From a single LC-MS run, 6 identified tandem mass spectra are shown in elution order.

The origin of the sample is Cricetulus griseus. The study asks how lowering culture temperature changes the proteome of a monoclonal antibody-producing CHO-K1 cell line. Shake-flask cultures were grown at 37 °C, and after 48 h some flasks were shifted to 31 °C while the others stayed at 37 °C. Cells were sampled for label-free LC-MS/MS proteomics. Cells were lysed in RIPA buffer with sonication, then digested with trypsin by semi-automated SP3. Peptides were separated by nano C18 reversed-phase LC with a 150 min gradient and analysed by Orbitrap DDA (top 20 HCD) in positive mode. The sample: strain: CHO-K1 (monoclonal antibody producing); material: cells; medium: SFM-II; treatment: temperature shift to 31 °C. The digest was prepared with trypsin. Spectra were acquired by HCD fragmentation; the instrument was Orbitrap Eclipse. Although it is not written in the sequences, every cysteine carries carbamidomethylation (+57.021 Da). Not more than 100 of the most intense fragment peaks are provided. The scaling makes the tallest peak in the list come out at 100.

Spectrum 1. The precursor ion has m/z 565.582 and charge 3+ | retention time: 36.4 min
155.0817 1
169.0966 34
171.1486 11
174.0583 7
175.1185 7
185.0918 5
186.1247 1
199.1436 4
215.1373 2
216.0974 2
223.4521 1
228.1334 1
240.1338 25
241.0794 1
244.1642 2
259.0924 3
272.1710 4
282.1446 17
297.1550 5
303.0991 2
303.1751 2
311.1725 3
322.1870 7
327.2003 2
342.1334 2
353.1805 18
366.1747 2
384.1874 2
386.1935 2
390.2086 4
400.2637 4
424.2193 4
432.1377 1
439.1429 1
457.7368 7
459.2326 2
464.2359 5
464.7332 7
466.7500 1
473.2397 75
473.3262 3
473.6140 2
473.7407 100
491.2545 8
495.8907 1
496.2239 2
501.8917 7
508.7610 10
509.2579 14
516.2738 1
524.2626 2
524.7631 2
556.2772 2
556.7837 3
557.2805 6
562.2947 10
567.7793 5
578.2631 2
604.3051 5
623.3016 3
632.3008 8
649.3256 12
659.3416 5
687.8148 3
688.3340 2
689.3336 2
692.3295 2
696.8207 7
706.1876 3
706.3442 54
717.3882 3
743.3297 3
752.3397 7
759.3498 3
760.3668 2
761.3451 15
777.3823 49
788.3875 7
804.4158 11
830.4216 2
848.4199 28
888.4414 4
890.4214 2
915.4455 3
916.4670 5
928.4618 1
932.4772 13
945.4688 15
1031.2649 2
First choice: (ac)-MEEESMKEGSDKPR
ID confidence: probable, 90%
Other possibilities: none found
Species: Cricetulus griseus
Observed mass: 1693.724 Da
Peaks accounted for:
m/z 175.1185: y1
m/z 272.1710: y2
m/z 400.2637: y3
m/z 659.3416: y6
m/z 788.3875: y7
m/z 916.4670: y8
m/z 524.2626: y9^2+
m/z 567.7793: y10^2+
m/z 632.3008: y11^2+
m/z 696.8207: y12^2+
m/z 761.3451: y13^2+
m/z 174.0583: b1
m/z 303.0991: b2
m/z 432.1377: b3
m/z 623.3016: y11-H2O^2+
m/z 687.8148: y12-H2O^2+
m/z 752.3397: y13-H2O^2+
m/z 524.7631: y9^2+ iso1

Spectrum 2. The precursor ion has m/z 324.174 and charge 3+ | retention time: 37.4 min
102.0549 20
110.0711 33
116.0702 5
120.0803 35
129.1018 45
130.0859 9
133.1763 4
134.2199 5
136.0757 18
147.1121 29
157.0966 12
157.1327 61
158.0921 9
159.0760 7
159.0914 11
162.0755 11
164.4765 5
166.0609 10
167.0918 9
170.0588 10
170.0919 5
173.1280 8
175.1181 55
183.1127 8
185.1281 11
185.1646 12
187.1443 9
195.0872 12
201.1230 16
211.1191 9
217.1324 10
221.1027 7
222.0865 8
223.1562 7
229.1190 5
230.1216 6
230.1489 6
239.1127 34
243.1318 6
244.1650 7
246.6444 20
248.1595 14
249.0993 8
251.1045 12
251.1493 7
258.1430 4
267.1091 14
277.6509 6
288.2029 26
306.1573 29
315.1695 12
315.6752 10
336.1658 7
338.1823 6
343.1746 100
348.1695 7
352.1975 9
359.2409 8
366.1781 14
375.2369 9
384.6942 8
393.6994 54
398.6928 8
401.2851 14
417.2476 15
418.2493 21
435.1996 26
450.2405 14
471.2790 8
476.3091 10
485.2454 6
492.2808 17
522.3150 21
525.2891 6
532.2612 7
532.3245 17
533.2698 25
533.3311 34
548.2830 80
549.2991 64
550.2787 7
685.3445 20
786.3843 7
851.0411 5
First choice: ALTHLEMR
ID confidence: confident, 99%
Other possibilities: none found
Species: Cricetulus griseus
Observed mass: 969.500 Da
Peaks accounted for:
m/z 175.1181: y1
m/z 306.1573: y2
m/z 435.1996: y3
m/z 548.2830: y4
m/z 685.3445: y5
m/z 343.1746: y5^2+
m/z 229.1190: y5^3+
m/z 786.3843: y6
m/z 393.6994: y6^2+
m/z 450.2405: y7^2+
m/z 185.1281: b2
m/z 158.0921: y1-NH3
m/z 384.6942: y6-H2O^2+
m/z 157.1327: a2
m/z 352.1975: int. LTH
m/z 102.0549: immonium E
m/z 110.0711: immonium H

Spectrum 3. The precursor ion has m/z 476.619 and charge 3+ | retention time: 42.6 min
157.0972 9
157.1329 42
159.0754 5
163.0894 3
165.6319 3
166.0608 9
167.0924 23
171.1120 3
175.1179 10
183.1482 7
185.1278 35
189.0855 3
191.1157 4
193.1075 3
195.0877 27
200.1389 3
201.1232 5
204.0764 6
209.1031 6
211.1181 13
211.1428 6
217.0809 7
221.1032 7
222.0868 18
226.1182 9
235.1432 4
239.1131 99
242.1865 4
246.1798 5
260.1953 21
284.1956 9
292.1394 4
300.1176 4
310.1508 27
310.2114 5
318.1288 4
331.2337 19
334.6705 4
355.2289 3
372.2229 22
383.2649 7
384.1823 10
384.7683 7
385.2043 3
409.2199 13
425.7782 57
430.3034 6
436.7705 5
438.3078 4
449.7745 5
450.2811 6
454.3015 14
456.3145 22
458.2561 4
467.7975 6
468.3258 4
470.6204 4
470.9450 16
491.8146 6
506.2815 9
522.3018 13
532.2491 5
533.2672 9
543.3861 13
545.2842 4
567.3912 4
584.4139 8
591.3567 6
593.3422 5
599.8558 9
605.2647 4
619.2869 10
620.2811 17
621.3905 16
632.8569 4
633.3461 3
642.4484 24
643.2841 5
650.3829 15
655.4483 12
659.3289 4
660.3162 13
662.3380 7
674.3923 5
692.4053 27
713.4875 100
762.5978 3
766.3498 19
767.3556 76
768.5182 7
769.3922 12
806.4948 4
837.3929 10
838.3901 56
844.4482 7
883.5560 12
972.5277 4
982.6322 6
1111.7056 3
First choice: KTSEVDLAKPLVK
ID confidence: probable, 90%
Other possibilities: none found
Observed mass: 1426.835 Da
Peaks accounted for:
m/z 246.1798: y2
m/z 456.3145: y4
m/z 584.4139: y5
m/z 655.4483: y6
m/z 768.5182: y7
m/z 384.7683: y7^2+
m/z 883.5560: y8
m/z 982.6322: y9
m/z 491.8146: y9^2+
m/z 599.8558: y11^2+
m/z 650.3829: y12^2+
m/z 545.2842: b5
m/z 660.3162: b6
m/z 844.4482: b8
m/z 972.5277: b9
m/z 438.3078: y4-H2O
m/z 567.3912: y5-NH3
m/z 284.1956: y5-NH3^2+
m/z 643.2841: b6-NH3
m/z 632.8569: b12-NH3^2+
m/z 470.6204: prec-H2O^3+
m/z 470.9450: prec-NH3^3+
Further peaks fit a co-eluting peptide: THAVLVALK [z=2] - b2 239.1131, y2 260.1953, b3 310.1508, y3 331.2337, b4 409.2199, y4 430.3034, b5 522.3018, y5 543.3861, y6 642.4484, b7 692.4053, y7 713.4875

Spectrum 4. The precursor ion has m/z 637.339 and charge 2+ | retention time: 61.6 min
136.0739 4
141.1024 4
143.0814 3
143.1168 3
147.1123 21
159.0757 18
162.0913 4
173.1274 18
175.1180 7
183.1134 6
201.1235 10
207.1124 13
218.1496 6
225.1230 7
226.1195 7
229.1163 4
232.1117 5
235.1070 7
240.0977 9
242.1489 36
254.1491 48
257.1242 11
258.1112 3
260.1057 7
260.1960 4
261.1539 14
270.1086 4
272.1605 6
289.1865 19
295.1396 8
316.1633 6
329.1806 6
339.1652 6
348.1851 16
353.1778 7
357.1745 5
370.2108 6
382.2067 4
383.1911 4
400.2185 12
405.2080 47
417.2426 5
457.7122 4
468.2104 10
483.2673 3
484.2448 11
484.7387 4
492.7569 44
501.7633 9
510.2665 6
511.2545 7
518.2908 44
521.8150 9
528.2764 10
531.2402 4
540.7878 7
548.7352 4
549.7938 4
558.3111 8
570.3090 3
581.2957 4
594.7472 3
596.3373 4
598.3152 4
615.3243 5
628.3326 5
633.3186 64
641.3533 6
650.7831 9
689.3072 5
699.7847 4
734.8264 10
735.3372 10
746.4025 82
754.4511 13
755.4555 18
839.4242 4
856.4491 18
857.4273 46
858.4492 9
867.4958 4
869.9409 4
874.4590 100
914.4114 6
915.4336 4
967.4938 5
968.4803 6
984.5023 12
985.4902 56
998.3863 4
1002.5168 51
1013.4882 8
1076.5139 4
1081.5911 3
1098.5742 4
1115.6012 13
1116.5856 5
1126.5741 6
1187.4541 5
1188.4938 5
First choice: ASLQQLDLGSNK
ID confidence: confident, 99%
Other possibilities: none found
Species: Cricetulus griseus
Observed mass: 1272.663 Da
Peaks accounted for:
m/z 147.1123: y1
m/z 261.1539: y2
m/z 348.1851: y3
m/z 405.2080: y4
m/z 518.2908: y5
m/z 633.3186: y6
m/z 746.4025: y7
m/z 874.4590: y8
m/z 1002.5168: y9
m/z 501.7633: y9^2+
m/z 1115.6012: y10
m/z 159.0757: b2
m/z 272.1605: b3
m/z 400.2185: b4
m/z 528.2764: b5
m/z 641.3533: b6
m/z 856.4491: y8-H2O
m/z 857.4273: y8-NH3
m/z 984.5023: y9-H2O
m/z 985.4902: y9-NH3
m/z 492.7569: y9-H2O^2+
m/z 1098.5742: y10-NH3
m/z 549.7938: y10-NH3^2+
m/z 254.1491: b3-H2O
m/z 382.2067: b4-H2O
m/z 383.1911: b4-NH3
m/z 510.2665: b5-H2O
m/z 511.2545: b5-NH3
m/z 628.3326: prec-H2O^2+
m/z 173.1274: int. SL-CO
m/z 183.1134: int. SL-H2O
m/z 201.1235: int. SL
m/z 229.1163: int. LD
m/z 242.1489: int. LQ
m/z 257.1242: int. QQ
m/z 329.1806: int. SLQ
m/z 357.1745: int. QLD

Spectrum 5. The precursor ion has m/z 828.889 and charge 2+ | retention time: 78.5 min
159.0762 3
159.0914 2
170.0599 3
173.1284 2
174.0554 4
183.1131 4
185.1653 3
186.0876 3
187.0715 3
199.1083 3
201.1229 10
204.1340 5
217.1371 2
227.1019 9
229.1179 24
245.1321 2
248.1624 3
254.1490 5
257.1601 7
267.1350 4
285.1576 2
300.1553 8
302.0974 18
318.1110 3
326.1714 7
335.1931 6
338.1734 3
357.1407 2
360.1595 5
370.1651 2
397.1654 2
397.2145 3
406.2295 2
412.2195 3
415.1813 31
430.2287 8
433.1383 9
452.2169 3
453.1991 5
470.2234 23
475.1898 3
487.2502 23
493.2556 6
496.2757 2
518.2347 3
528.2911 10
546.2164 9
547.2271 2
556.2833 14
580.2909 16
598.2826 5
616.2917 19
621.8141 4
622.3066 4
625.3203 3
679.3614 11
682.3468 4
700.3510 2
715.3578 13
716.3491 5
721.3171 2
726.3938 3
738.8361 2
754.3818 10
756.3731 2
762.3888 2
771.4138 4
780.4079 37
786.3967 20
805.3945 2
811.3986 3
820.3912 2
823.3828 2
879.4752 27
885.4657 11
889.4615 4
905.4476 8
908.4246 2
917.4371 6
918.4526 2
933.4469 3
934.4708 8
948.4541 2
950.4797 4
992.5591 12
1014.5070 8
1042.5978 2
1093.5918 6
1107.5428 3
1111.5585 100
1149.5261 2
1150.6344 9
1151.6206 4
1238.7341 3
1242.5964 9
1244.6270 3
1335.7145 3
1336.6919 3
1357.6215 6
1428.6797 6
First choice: LDADMPEVAVEGPEGK
ID confidence: confident, 99%
Other possibilities: none found
Species: Cricetulus griseus
Observed mass: 1655.763 Da
Peaks accounted for:
m/z 204.1340: y2
m/z 430.2287: y4
m/z 487.2502: y5
m/z 616.2917: y6
m/z 715.3578: y7
m/z 786.3967: y8
m/z 885.4657: y9
m/z 1014.5070: y10
m/z 1111.5585: y11
m/z 556.2833: y11^2+
m/z 1242.5964: y12
m/z 1357.6215: y13
m/z 229.1179: b2
m/z 300.1553: b3
m/z 415.1813: b4
m/z 546.2164: b5
m/z 412.2195: y4-H2O
m/z 470.2234: y5-NH3
m/z 598.2826: y6-H2O
m/z 201.1229: a2
m/z 159.0762: int. DA-CO
m/z 187.0715: int. DA
m/z 199.1083: int. PE-CO
m/z 227.1019: int. PE
m/z 302.0974: int. DAD
m/z 318.1110: int. ADM
m/z 326.1714: int. PEV
m/z 433.1383: int. DADM
m/z 496.2757: int. PEVAV
m/z 625.3203: int. PEVAVE

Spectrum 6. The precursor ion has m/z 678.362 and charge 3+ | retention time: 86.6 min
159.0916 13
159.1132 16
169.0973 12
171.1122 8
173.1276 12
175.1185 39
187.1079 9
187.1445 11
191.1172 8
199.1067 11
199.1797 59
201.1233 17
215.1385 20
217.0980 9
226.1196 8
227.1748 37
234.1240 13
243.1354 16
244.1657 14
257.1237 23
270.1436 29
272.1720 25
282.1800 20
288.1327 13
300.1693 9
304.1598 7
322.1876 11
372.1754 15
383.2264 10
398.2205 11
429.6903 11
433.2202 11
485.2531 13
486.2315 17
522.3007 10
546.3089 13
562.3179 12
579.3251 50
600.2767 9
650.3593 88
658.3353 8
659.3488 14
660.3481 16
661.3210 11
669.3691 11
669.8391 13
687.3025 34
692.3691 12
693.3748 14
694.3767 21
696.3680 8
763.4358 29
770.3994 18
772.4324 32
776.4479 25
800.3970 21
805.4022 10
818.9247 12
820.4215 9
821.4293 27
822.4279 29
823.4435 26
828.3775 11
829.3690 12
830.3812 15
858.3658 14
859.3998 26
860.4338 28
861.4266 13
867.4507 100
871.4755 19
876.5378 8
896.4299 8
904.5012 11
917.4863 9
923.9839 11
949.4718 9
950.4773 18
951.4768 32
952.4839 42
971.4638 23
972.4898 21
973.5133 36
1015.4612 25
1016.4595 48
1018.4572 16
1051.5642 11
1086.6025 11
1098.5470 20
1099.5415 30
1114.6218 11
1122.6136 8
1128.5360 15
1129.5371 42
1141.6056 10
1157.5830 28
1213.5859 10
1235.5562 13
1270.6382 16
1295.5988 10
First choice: LSVPPHEGPGGELIAGALYR
ID confidence: confident, 99%
Other possibilities: none found
Observed mass: 2032.064 Da
Peaks accounted for:
m/z 175.1185: y1
m/z 522.3007: y4
m/z 579.3251: y5
m/z 650.3593: y6
m/z 763.4358: y7
m/z 876.5378: y8
m/z 770.3994: y15^2+
m/z 818.9247: y16^2+
m/z 867.4507: y17^2+
m/z 201.1233: b2
m/z 1270.6382: b13
m/z 692.3691: b14^2+
m/z 282.1800: b3-H2O
m/z 173.1276: a2